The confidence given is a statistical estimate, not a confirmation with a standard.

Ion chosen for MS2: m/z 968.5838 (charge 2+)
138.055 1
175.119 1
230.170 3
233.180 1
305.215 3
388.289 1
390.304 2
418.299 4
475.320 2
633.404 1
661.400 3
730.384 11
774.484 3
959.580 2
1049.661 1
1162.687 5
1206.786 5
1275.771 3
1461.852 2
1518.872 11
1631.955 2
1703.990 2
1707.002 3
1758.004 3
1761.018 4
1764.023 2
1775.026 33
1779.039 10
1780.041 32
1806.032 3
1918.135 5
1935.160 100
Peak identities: 175.12 y1+ +R; 730.38 y8+; 1162.69 y9+ +K(tmtpro); 1275.77 y10+ +I; 1461.85 y11+ +W; 1518.87 y12+ +G; 418.30 b1+ +(tmtpro)-L; 475.32 b2+ +G; 661.40 b3+ +W; 774.48 b4+ +I; 1206.79 b5+ +K(tmtpro); 390.30 a1+; 633.40 a3+; 959.58 p-H2O++; 305.22 tag ion
Candidates, best first:
1) (tmtpro)-LGWIK(tmtpro)PGLGSGSR, confident
PTMs: a TMTpro tag on the N-terminus and a TMTpro tag on K5 | Formula: C76[13C]14H148N20[15N]4O22 | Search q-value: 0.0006 | Observed mass: 1935.153 Da | Peptide ends: one end was not made by the enzyme | Order not shown by the fragments: P6-S12

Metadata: The sample under study is from Rattus norvegicus. Recorded for this sample: material: hippocampus; time: young adult (8 weeks old at start); tmt mix: ethanol gavage and water gavage rats; fraction: 6. Protein cleavage by trypsin. The peptides were measured on Q Exactive HF.